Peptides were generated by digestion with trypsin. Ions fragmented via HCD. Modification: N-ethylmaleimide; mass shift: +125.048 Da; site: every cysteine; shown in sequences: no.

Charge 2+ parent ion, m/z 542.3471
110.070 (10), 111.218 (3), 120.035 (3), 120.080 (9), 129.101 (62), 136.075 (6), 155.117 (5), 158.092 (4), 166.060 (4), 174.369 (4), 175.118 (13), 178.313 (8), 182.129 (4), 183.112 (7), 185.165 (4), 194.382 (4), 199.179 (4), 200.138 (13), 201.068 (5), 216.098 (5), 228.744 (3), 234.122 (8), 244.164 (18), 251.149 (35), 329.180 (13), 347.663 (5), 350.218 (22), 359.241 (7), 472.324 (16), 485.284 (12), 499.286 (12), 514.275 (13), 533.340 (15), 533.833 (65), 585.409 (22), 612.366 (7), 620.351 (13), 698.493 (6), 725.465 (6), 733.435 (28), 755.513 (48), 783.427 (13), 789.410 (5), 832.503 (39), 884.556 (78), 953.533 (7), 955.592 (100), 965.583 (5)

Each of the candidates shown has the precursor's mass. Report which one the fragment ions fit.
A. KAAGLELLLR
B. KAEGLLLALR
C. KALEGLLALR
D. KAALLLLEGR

B

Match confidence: very strong
Interpreted peaks:
* 955.592 = y9
* 884.556 = y8
* 533.833 = prec-NH3 2+
* 755.513 = y7
* 585.409 = y5
* 472.324 = y4
* 533.340 = prec-H2O 2+
* 329.180 = b3
* 175.118 = y1
* 200.138 = b2
* 499.286 = b5
* 183.112 = b2-NH3
* 359.241 = y3
* 612.366 = b6
* 698.493 = y6
* 725.465 = b7
* 158.092 = y1-NH3
* 182.129 = b2-H2O